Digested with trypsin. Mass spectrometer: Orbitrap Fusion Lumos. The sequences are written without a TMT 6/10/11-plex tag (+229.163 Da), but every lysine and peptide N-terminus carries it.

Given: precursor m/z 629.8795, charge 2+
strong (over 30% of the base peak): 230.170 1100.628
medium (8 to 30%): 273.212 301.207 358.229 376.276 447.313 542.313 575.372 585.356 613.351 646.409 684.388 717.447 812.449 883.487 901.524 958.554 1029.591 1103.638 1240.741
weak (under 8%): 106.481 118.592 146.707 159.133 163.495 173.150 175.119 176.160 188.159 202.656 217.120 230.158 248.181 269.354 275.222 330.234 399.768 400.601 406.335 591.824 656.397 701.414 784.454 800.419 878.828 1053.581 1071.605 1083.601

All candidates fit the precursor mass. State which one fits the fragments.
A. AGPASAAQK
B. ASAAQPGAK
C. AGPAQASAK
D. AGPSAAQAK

D

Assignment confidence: 99%
Matched peaks: 230.170 intact tag | 273.212 a1 | 301.207 b1 | 330.234 a2 | 358.229 b2 | 376.276 y1 | 447.313 y2 | 542.313 b4 | 575.372 y3 | 585.356 a5 | 613.351 b5 | 646.409 y4 | 656.397 a6 | 684.388 b6 | 717.447 y5 | 784.454 a7 | 812.449 b7 | 883.487 b8 | 901.524 y7 | 958.554 y8